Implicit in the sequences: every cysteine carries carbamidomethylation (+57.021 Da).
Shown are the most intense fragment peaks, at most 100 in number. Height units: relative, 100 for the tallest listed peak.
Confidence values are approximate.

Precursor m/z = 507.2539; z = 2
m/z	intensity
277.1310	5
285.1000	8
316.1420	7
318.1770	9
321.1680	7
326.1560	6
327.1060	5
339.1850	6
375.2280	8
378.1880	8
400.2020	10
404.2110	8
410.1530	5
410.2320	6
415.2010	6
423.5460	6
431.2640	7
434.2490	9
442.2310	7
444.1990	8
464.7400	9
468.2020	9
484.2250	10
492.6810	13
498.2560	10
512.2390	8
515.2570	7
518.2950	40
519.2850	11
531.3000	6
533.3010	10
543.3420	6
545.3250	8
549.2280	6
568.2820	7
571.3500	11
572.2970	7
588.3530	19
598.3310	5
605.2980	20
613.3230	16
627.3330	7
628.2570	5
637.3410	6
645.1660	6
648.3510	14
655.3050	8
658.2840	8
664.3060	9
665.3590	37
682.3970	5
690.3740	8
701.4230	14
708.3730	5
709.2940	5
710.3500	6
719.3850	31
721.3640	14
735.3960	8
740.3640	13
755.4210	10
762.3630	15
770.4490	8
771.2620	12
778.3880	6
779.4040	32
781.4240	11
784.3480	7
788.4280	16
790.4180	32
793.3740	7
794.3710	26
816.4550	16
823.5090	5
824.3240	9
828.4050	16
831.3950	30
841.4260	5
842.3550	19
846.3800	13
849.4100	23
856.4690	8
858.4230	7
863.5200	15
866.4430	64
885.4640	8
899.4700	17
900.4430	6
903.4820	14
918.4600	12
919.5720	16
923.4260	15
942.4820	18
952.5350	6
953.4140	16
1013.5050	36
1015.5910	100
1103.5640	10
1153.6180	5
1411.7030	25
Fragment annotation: y3 = 318.1770 | y4 = 431.2640 | y5 = 518.2950 | y6 = 665.3590 | y7 = 779.4040 | y8 = 866.4430 | y7-NH3 = 762.3630 | y8-NH3 = 849.4100 | parent-H2O 2+ = 498.2560 | parent = 1013.5050
Best match: FSNFSINGK
Probability correct: 99%
Could also be: nothing close
Modified residues: none
Molecular formula: C46H68N12O14
Calculated monoisotopic mass: 1012.4978 Da
Precursor error: -4.5 ppm
From protein: Neurobeachin (Nbea, Q9EPN1)
Location: 2836-2844
Precursor neutral mass: 1012.493 Da
Residues whose order the peaks leave open: N7-K9

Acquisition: The sample was taken from Mus musculus. The sample: extract: BONCAT-labelled protein enrichment (DBCO beads). The sample was digested using trypsin. Data were collected on timsTOF Pro.